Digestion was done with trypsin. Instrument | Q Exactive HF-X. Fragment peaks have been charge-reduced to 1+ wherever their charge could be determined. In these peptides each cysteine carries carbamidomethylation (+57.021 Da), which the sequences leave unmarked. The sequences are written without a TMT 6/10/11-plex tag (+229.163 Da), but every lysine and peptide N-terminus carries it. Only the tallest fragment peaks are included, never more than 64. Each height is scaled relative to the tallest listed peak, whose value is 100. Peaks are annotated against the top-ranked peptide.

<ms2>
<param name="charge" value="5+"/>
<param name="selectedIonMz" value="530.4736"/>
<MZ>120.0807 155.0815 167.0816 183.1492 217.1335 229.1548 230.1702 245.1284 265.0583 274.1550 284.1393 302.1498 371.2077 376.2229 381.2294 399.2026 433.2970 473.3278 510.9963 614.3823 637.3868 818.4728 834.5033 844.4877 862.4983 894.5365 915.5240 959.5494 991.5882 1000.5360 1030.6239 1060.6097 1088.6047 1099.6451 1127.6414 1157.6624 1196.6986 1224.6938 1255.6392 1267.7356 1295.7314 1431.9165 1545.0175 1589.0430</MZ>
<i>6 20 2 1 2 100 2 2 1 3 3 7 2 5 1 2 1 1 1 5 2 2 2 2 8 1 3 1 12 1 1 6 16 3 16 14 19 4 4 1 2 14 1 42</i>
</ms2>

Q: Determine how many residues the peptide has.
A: 19 residues.

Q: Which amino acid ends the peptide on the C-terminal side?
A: Residue: lysine (K).

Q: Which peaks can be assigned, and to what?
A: 120.0807 = imm. F | 230.1702 = cleaved tag | 381.2294 = b4++ | 433.2970 = y2 | 614.3823 = b3 | 637.3868 = y4 | 834.5033 = a5 | 844.4877 = b5-H2O | 862.4983 = b5 | 894.5365 = y6 | 959.5494 = b6 | 991.5882 = y7 | 1060.6097 = y8-H3PO4 | 1127.6414 = b8-H3PO4 | 1157.6624 = y9-H3PO4 | 1224.6938 = b9-H3PO4 | 1255.6392 = y9 | 1295.7314 = b10-H3PO4

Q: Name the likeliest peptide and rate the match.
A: RIDFTPVS[Phospho]PAPS[Phospho]PTRGFGK (confidence 0.99)

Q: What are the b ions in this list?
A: b3, b4, b5 and b6.

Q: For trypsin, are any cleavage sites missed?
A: missed=2; after R1 and R15.

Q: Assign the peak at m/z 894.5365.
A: m/z 894.5365 represents y6, namely the last 6 residues (TRGFGK), charge 1+.

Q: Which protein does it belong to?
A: PABIR family member 2 (PABIR2, Q7Z309), residues 108 to 126.